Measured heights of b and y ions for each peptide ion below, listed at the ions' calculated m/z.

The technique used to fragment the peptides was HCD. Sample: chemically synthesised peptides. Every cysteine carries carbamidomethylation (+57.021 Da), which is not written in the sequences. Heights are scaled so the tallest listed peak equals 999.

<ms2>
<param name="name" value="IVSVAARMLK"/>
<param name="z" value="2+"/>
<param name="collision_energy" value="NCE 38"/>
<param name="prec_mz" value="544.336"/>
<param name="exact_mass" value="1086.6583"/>
<m_z>147.113 213.160 260.197 300.192 470.297 689.413 788.481 875.513 974.582</m_z>
<intensity>755 259 143 137 80 312 115 999 134</intensity>
<ion>"y1" "b2" "y2" "b3" "b5" "y6" "y7" "y8" "y9"</ion>
</ms2>

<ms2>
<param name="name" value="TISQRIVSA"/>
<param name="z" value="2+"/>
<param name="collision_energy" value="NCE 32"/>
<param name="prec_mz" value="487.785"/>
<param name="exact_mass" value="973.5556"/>
<m_z>177.087 215.139 276.155 293.669 302.171 350.211 380.719 389.239 399.745 437.261 443.261 545.341 586.331 673.399 699.415 760.431 798.483 873.515 885.515</m_z>
<intensity>153 146 9 22 9 11 2 2 2 2 4 28 55 48 64 999 89 15 5</intensity>
<ion>"y2" "b2" "y3" "b5(2+)" "b3" "b6(2+)" "y7(2+)" "y4" "b7(2+)" "y8(2+)" "b8(2+)" "y5" "b5" "y6" "b6" "y7" "b7" "y8" "b8"</ion>
</ms2>

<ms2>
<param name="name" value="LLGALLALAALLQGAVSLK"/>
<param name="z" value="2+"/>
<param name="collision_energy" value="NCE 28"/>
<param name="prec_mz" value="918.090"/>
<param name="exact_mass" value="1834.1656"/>
<m_z>147.113 227.175 260.197 284.197 347.229 355.234 446.297 468.318 517.334 574.356 581.402 652.439 702.414 765.523 815.499 836.560 907.598 928.583 999.620 1020.682 1070.657 1133.766 1183.741 1254.778 1261.824 1318.846 1367.862 1389.883 1480.946 1609.005</m_z>
<intensity>66 59 74 85 398 383 162 483 81 408 276 655 371 317 576 307 420 525 925 258 999 89 607 673 29 32 370 29 85 35</intensity>
<ion>"y1" "b2" "y2" "b3" "y3" "b4" "y4" "b5" "y5" "y6" "b6" "b7" "y7" "b8" "y8" "b9" "b10" "y9" "y10" "b11" "y11" "b12" "y12" "y13" "b13" "b14" "y14" "b15" "y15" "y17"</ion>
</ms2>

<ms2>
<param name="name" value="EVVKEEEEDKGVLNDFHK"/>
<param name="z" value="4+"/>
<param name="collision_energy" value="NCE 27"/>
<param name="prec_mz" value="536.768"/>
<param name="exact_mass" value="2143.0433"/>
<m_z>147.113 216.124 229.118 273.637 284.172 328.187 330.659 353.198 387.201 391.540 431.240 434.554 436.735 465.246 477.569 520.583 529.293 546.267 563.597 586.807 606.295 636.801 639.318 651.328 660.310 666.653 672.341 686.336 714.367 715.849 742.878 773.394 780.370 843.409 844.892 857.413 908.939 929.484 1087.479</m_z>
<intensity>82 189 116 56 96 9 108 49 150 157 188 36 9 96 60 24 98 320 34 172 579 24 999 238 454 138 115 60 18 152 22 100 43 12 175 35 21 49 16</intensity>
<ion>"y1" "y3(2+)" "b2" "y4(2+)" "y2" "b3" "y5(2+)" "y9(3+)" "y6(2+)" "y10(3+)" "y3" "y11(3+)" "y7(2+)" "y8(2+)" "y12(3+)" "y13(3+)" "y9(2+)" "y4" "y14(3+)" "y10(2+)" "y15(3+)" "b11(2+)" "y16(3+)" "y11(2+)" "y5" "b17(3+)" "y17(3+)" "b12(2+)" "b6" "y12(2+)" "b13(2+)" "y6" "y13(2+)" "b7" "y14(2+)" "b15(2+)" "y15(2+)" "y8" "b9"</ion>
</ms2>

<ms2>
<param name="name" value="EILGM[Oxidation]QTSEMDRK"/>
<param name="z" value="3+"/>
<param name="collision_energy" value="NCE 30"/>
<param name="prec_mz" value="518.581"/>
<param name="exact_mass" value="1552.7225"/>
<m_z>147.113 243.134 275.144 303.214 418.241 433.705 497.735 549.281 571.252 599.763 656.305 712.847 765.356 866.404 994.462</m_z>
<intensity>66 80 14 98 50 47 98 84 174 999 535 18 143 163 102</intensity>
<ion>"y1" "b2" "y4(2+)" "y2" "y3" "y7(2+)" "y8(2+)" "y4" "y9(2+)" "y10(2+)" "y11(2+)" "y12(2+)" "y6" "y7" "y8"</ion>
</ms2>

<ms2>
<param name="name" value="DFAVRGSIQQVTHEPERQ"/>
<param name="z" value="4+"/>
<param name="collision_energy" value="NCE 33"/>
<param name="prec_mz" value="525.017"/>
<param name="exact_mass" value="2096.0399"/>
<m_z>147.076 263.103 303.178 334.140 398.191 448.715 498.249 529.273 555.620 555.950 562.278 588.643 589.309 612.322 626.307 646.331 658.315 661.345 682.849 733.363 795.374 846.447 896.422 995.490</m_z>
<intensity>195 133 37 25 90 100 61 320 36 27 59 175 81 999 22 15 147 52 15 50 112 28 127 25</intensity>
<ion>"y1" "b2" "y2" "b3" "y6(2+)" "y7(2+)" "y8(2+)" "y4" "y14(3+)" "b15(3+)" "y9(2+)" "y15(3+)" "b5" "y16(3+)" "y10(2+)" "b6" "y5" "y17(3+)" "y11(2+)" "b7" "y6" "b8" "y7" "y8"</ion>
</ms2>

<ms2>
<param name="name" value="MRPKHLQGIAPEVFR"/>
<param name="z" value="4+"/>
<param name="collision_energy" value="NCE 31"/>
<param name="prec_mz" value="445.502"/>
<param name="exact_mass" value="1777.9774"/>
<m_z>175.119 211.132 288.149 322.187 324.179 382.223 421.256 446.253 474.763 513.297 531.305 550.298 566.824 615.350 647.351 650.356 679.872 718.388 763.440 891.498 948.520 1061.604 1132.641</m_z>
<intensity>221 30 164 472 600 24 807 161 282 26 409 606 999 21 484 31 94 33 23 32 22 11 20</intensity>
<ion>"y1" "y3(2+)" "b2" "y2" "y5(2+)" "b6(2+)" "y3" "b7(2+)" "b8(2+)" "b4" "b9(2+)" "y4" "b10(2+)" "b11(2+)" "y5" "b5" "b12(2+)" "y6" "b6" "b7" "b8" "b9" "b10"</ion>
</ms2>

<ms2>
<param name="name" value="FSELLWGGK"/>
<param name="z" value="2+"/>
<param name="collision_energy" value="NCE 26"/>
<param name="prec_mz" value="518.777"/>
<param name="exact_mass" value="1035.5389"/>
<m_z>147.113 204.134 235.108 261.156 280.663 337.205 364.150 401.727 445.243 447.235 477.234 560.319 590.318 673.403 776.398 802.446 889.478</m_z>
<intensity>27 48 469 282 13 2 181 8 27 476 122 492 34 535 19 999 903</intensity>
<ion>"y1" "y2" "b2" "y3" "y5(2+)" "y6(2+)" "b3" "y7(2+)" "y8(2+)" "y4" "b4" "y5" "b5" "y6" "b6" "y7" "y8"</ion>
</ms2>